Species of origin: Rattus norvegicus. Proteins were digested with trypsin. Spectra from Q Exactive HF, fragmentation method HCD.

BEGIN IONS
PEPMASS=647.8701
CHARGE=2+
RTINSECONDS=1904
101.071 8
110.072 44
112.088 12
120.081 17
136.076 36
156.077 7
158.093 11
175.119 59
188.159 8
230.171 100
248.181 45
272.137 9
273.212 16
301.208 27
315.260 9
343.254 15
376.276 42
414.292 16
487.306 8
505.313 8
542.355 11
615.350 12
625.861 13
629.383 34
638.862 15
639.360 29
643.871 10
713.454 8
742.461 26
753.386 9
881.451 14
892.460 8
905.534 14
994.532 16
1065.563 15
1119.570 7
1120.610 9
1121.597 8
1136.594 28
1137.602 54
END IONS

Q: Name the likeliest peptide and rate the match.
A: (tmt)-ALQSLYTNR - 99%

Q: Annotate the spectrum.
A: y1 (175.119); y6 (753.386); y7 (881.451); y8 (994.532); b1 (301.208); b2 (414.292); b3 (542.355); b4 (629.383); b5 (742.461); b6 (905.534); b8 (1120.610); y1-NH3 (158.093); y2-NH3 (272.137); a1 (273.212); parent-H2O 2+ (638.862); parent-NH3 2+ (639.360); immonium Q (101.071); immonium R-NH3 (112.088); immonium Y (136.076); intact tag (230.171)

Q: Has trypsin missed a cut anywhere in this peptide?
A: Missed cleavages: none.

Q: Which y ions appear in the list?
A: y1, y6, y7 and y8.

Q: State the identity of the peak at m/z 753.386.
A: Assignment for m/z 753.386: y6, i.e. the last 6 residues (SLYTNR), charge 1+.